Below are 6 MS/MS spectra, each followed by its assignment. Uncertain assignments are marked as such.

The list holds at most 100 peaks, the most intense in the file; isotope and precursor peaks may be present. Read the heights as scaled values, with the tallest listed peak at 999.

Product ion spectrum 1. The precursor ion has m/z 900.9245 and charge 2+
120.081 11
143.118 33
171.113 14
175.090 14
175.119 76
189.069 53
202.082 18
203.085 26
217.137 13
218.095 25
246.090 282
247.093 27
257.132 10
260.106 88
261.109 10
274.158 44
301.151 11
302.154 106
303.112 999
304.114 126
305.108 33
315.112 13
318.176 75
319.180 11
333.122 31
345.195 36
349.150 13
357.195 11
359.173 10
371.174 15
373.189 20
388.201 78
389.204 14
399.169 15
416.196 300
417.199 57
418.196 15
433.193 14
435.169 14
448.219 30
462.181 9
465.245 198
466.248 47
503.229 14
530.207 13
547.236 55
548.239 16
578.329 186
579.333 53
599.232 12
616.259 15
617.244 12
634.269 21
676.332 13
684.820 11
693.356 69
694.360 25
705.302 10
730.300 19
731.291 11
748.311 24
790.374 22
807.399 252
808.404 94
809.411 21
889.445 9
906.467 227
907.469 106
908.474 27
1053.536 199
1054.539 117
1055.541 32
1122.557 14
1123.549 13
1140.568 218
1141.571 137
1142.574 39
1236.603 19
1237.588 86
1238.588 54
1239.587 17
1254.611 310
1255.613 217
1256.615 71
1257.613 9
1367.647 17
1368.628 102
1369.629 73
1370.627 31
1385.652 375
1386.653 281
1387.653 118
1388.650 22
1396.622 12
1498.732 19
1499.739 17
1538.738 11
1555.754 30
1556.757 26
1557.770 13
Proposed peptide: (+43.01)-AMGIMNSFLNDIFER
Confidence: secure
Annotated peaks: 120.08 imm(F); 143.12 int GI-28; 171.11 int GI; 175.12 y1; 189.07 int MG; 202.08 int NS; 218.10 a2; 246.09 b2; 247.09 b2 M+1; 302.15 int MGI; 303.11 b3; 304.11 b3 M+1; 315.11 int MNS-18; 333.12 int MNS; 349.15 int NSF; 359.17 int IMN; 388.20 a4; 389.20 a4 M+1; 416.20 b4; 417.20 b4 M+1; 433.19 int MGIM; 547.24 b5; 548.24 b5 M+1; 684.82 y11-17^2+; 730.30 b7-18; 731.29 b7-17; 748.31 b7; 889.45 y7-17; 906.47 y7; 907.47 y7 M+1; 908.47 y7 M+2; 1053.54 y8; 1054.54 y8 M+1; 1055.54 y8 M+2; 1122.56 y9-18; 1140.57 y9; 1141.57 y9 M+1; 1142.57 y9 M+2; 1236.60 y10-18; 1237.59 y10-17; 1238.59 y10-17 M+1; 1239.59 y10-17 M+2; 1254.61 y10; 1255.61 y10 M+1; 1256.62 y10 M+2; 1257.61 y10 M+3; 1367.65 y11-18; 1368.63 y11-17; 1369.63 y11-17 M+1; 1370.63 y11-17 M+2; 1385.65 y11; 1386.65 y11 M+1; 1387.65 y11 M+2; 1388.65 y11 M+3; 1498.73 y12; 1499.74 y12 M+1; 1538.74 y13-17; 1555.75 y13; 1556.76 y13 M+1; 1557.77 y13 M+2

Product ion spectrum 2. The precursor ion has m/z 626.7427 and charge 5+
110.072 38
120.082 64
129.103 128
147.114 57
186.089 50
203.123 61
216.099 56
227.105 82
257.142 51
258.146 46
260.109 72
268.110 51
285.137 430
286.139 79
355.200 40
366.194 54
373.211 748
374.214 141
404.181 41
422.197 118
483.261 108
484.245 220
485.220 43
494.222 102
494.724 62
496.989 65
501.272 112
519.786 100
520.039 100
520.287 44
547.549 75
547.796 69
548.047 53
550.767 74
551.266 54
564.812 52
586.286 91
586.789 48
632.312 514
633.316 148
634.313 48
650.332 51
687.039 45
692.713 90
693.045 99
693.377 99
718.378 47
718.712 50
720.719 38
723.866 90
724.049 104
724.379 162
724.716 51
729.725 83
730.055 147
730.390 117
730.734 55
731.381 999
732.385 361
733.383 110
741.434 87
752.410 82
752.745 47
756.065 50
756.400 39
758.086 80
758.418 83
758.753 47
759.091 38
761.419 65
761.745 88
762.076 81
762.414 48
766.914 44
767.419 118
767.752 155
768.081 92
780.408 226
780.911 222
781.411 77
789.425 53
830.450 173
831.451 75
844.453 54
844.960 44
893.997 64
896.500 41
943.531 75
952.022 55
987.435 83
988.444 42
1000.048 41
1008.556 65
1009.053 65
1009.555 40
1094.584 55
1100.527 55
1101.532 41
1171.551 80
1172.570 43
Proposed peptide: FHHTFSTEIAKFLKVSQGQLVVMQPEK
Confidence: secure
Annotated peaks: 110.07 imm(H); 120.08 imm(F); 129.10 y1-18; 147.11 y1; 186.09 int QG; 216.10 int SQ; 227.11 int PE; 257.14 a2; 258.15 y2-18; 260.11 int MQ; 285.14 b2; 286.14 b2 M+1; 355.20 y3-18; 366.19 y6^2+; 373.21 y3; 374.21 y3 M+1; 404.18 b3-18; 422.20 b3; 483.26 y4-18; 484.25 y4-17; 485.22 b8-18^2+; 494.22 b8^2+; 494.72 b8^2+ M+1; 501.27 y4; 550.77 b9^2+; 551.27 b9^2+ M+1; 564.81 y10^2+; 586.29 b10^2+; 586.79 b10^2+ M+1; 632.31 y5; 633.32 y5 M+1; 650.33 b11^2+; 687.04 b18^3+; 723.87 b12^2+; 729.73 b19^3+; 730.06 b19^3+ M+1; 730.39 b19^3+ M+2; 731.38 y6; 732.39 y6 M+1; 733.38 y6 M+2; 767.42 b20^3+; 767.75 b20^3+ M+1; 768.08 b20^3+ M+2; 780.41 b13^2+; 780.91 b13^2+ M+1; 781.41 b13^2+ M+2; 830.45 y7; 831.45 y7 M+1; 844.45 b14^2+; 844.96 b14^2+ M+1; 894.00 b15^2+; 943.53 y8; 987.44 b8; 988.44 b8 M+1; 1100.53 b9; 1101.53 b9 M+1; 1171.55 b10

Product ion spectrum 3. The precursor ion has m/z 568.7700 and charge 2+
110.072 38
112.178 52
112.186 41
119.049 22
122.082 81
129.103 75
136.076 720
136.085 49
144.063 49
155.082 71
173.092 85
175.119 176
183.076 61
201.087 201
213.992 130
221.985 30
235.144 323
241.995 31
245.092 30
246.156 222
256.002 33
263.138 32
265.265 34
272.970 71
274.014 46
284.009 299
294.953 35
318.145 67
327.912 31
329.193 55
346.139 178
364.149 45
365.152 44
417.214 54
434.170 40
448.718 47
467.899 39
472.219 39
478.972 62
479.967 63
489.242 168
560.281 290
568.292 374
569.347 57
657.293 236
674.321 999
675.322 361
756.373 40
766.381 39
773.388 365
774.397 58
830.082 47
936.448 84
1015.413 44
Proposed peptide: EAYVNANQ(+0.98)AR
Confidence: favoured
Other candidates: EAYVNAN(+0.98)QAR, outside chance
Annotated peaks (top candidate): 136.08 imm(Y); 173.09 a2; 175.12 y1; 183.08 b2-18; 201.09 b2; 235.14 int YV-28; 246.16 y2; 263.14 int YV; 346.14 b3-18; 364.15 b3; 472.22 y4-17; 489.24 y4; 560.28 y5; 657.29 y6-17; 674.32 y6; 675.32 y6 M+1; 773.39 y7; 774.40 y7 M+1; 936.45 y8

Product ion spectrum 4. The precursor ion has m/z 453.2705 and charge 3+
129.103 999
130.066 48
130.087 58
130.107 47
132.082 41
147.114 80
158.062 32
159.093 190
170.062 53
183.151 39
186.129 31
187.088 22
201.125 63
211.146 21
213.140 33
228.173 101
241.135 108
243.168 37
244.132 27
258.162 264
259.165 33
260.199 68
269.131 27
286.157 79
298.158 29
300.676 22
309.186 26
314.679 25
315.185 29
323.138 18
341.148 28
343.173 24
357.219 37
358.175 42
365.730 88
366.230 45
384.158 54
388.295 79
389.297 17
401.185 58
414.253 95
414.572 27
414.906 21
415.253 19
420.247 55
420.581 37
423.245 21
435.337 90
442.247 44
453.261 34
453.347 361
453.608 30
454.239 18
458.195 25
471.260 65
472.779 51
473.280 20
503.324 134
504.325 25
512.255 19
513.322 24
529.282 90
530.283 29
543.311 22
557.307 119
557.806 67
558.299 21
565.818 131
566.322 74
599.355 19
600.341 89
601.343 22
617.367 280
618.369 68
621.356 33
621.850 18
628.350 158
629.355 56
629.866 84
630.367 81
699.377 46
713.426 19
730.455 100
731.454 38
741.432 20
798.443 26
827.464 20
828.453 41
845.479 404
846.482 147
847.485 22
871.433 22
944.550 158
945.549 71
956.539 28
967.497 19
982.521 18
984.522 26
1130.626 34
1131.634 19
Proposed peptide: VKWVDINDKLK
Confidence: secure
Annotated peaks: 129.10 y1-18; 130.09 y1-17; 130.11 y1-18 M+1; 147.11 y1; 159.09 imm(W); 211.15 b2-17; 228.17 b2; 244.13 int DK; 258.16 int WV-28; 259.17 int WV-28 M+1; 260.20 y2; 286.16 int WV; 300.68 y5-17^2+; 309.19 y5^2+; 314.68 b5^2+; 315.19 int KW; 357.22 y6-17^2+; 358.18 int NDK; 365.73 y6^2+; 366.23 y6^2+ M+1; 388.30 y3; 389.30 y3 M+1; 401.19 int WVD; 414.25 b3; 415.25 b3 M+1; 420.25 y10^3+; 420.58 y10^3+ M+1; 423.25 y7^2+; 458.20 int DIND; 471.26 int INDK; 472.78 y8^2+; 473.28 y8^2+ M+1; 503.32 y4; 504.33 y4 M+1; 513.32 b4; 529.28 int KWVD; 530.28 int KWVD M+1; 557.31 y9-17^2+; 557.81 y9-17^2+ M+1; 565.82 y9^2+; 566.32 y9^2+ M+1; 599.36 y5-18; 600.34 y5-17; 601.34 y5-17 M+1; 617.37 y5; 618.37 y5 M+1; 621.36 y10-17^2+; 628.35 b5; 629.36 b5 M+1; 629.87 y10^2+; 630.37 y10^2+ M+1; 713.43 y6-17; 730.46 y6; 731.45 y6 M+1; 741.43 b6; 827.46 y7-18; 828.45 y7-17; 845.48 y7; 846.48 y7 M+1; 847.49 y7 M+2; 944.55 y8; 945.55 y8 M+1; 1130.63 y9; 1131.63 y9 M+1

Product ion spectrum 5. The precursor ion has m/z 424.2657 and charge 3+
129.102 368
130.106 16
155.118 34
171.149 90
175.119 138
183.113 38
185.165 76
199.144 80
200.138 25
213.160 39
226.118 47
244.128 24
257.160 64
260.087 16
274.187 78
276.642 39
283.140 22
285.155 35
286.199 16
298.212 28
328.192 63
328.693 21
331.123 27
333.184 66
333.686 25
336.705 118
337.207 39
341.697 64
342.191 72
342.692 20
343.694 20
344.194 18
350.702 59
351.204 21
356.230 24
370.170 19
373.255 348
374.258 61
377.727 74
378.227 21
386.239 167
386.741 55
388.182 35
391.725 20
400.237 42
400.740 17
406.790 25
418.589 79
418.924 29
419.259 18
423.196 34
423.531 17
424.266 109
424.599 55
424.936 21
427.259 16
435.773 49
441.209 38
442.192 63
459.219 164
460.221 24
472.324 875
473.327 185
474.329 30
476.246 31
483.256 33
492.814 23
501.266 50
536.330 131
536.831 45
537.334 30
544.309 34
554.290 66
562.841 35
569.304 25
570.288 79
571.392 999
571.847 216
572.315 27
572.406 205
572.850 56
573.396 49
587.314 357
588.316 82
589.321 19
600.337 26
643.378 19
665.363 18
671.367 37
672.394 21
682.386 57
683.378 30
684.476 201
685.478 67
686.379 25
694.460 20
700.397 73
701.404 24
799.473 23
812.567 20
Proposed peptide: KASGDKIVVVVR
Confidence: secure
Annotated peaks: 171.15 int VV-28; 175.12 y1; 183.11 b2-17; 185.17 int IV-28; 199.14 int VV; 200.14 b2; 213.16 int IV; 244.13 int DK; 257.16 y2-17; 260.09 int SGD; 274.19 y2; 285.16 b6-18^2+; 286.20 y5^2+; 298.21 int VVV; 331.12 int ASGD; 341.70 b7-18^2+; 342.19 b7-17^2+; 342.69 b7-17^2+ M+1; 350.70 b7^2+; 351.20 b7^2+ M+1; 356.23 y3-17; 373.26 y3; 374.26 y3 M+1; 388.18 int SGDK; 391.73 b8-17^2+; 400.24 b8^2+; 400.74 b8^2+ M+1; 406.79 y7^2+; 418.59 prec-17^3+; 418.92 prec-17^3+ M+1; 419.26 prec-17^3+ M+2; 424.27 prec^3+; 424.60 prec^3+ M+1; 424.94 prec^3+ M+2; 441.21 b5-18; 442.19 b5-17; 459.22 b5; 460.22 b5 M+1; 472.32 y4; 473.33 y4 M+1; 474.33 y4 M+2; 492.81 y9^2+; 536.33 y10^2+; 536.83 y10^2+ M+1; 537.33 y10^2+ M+2; 562.84 y11-18^2+; 569.30 b6-18; 570.29 b6-17; 571.39 y5; 571.85 y11^2+; 587.31 b6; 588.32 b6 M+1; 589.32 b6 M+2; 682.39 b7-18; 684.48 y6; 685.48 y6 M+1; 700.40 b7; 701.40 b7 M+1; 799.47 b8; 812.57 y7

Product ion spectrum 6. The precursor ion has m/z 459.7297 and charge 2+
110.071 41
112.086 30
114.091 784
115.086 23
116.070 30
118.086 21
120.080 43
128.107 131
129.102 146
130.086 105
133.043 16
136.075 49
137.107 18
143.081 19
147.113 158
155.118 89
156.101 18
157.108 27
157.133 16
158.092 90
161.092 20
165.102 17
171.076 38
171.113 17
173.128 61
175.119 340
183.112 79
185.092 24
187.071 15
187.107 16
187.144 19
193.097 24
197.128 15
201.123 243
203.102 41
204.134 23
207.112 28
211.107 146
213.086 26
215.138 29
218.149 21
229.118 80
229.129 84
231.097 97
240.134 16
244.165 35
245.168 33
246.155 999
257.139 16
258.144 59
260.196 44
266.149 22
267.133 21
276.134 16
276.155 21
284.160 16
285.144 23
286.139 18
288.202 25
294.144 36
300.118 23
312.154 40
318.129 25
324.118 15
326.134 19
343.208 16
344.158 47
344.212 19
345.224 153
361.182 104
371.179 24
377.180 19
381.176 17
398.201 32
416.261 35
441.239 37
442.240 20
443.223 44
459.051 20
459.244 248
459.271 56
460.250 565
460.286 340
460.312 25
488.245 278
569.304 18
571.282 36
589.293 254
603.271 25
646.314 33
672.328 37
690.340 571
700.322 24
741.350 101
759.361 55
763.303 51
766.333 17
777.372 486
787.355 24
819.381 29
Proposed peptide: (+42.01)-VSTEVDAR
Confidence: secure
Annotated peaks: 112.09 imm(R-17); 114.09 a1; 157.11 y1-18; 158.09 y1-17; 175.12 y1; 187.07 int DA; 201.12 a2; 203.10 int TE-28; 211.11 b2-18; 213.09 int TE-18; 229.12 b2; 229.13 y2-17; 231.10 int TE; 246.16 y2; 286.14 int VDA; 300.12 int STE-18; 312.15 b3-18; 318.13 int STE; 344.16 y3-17; 361.18 y3; 442.24 y4-18; 443.22 y4-17; 571.28 y5-18; 589.29 y5; 672.33 y6-18; 690.34 y6; 759.36 y7-18; 777.37 y7

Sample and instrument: Sample origin: Homo sapiens. Proteins were cut into peptides with trypsin. The experiment used HCD for fragmentation.